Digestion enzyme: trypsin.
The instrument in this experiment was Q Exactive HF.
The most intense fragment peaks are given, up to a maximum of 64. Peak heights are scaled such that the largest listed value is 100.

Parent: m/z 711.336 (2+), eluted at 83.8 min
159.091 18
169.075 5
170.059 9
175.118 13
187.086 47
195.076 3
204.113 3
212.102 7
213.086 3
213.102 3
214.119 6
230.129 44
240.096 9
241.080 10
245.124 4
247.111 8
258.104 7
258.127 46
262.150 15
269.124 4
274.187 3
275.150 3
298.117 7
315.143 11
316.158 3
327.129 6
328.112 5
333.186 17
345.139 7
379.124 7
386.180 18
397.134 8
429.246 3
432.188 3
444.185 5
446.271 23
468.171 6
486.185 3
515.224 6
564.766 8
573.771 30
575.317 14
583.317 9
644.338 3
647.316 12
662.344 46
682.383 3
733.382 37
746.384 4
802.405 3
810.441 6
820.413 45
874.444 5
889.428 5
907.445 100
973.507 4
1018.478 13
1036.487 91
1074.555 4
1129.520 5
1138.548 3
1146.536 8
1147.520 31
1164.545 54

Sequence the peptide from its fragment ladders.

A neutral mass of 1420.657 Da follows from the precursor at m/z 711.336 with charge 2+.

In the y series, reading runs from the C-terminus and begins at water plus a proton (19.018):
y1 175.118: +156.100 = R
y2 262.150: +87.032 = S
y3 333.186: +71.036 = A
y4 446.271: +113.085 = L/I
y5 575.317: +129.046 = E
y6 662.344: +87.027 = S
y7 733.382: +71.038 = A
y8 820.413: +87.031 = S
y9 907.445: +87.032 = S
y10 1036.487: +129.042 = E
y11 1164.545: +128.058 = Q
Subtracting the last y ion from MH+: 257.12 = a gap (could be A + W, or E + K, or E + Q, in either order)

The b ladder begins at 1.007 (a proton) and is read from the N-terminus:
b ion 386.180: +385.173 = an open gap
b ion 515.224: +129.044 = E

Sequence with mass gaps: [257.12]QESSASELASR. Mass does not tell L from I, so L stands for either.

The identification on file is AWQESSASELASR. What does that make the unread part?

AW weighs 257.116, for the gap of 257.12.
Whole peptide: calculated 1420.658 Da, measured 1420.657.

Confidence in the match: secure, 99%
Identified fragments:
- 159.091: immonium W
- 175.118: y1
- 230.129: a2
- 245.124: y2-NH3
- 262.150: y2
- 315.143: internal WQ
- 316.158: y3-NH3
- 327.129: internal QES-H2O
- 333.186: y3
- 345.139: internal QES
- 386.180: b3
- 429.246: y4-NH3
- 444.185: internal WQE
- 446.271: y4
- 515.224: b4
- 573.771: y11-H2O++
- 575.317: y5
- 644.338: y6-H2O
- 662.344: y6
- 733.382: y7
- 802.405: y8-H2O
- 820.413: y8
- 889.428: y9-H2O
- 907.445: y9
- 1018.478: y10-H2O
- 1036.487: y10
- 1146.536: y11-H2O
- 1147.520: y11-NH3
- 1164.545: y11
Another precursor seems to contribute: VGGATYQVPM(ox)EVR (2+, m/z 711.86): b3 214.119, y2 274.187, y5 647.316, y6 746.384, y7 874.444, y9 1138.548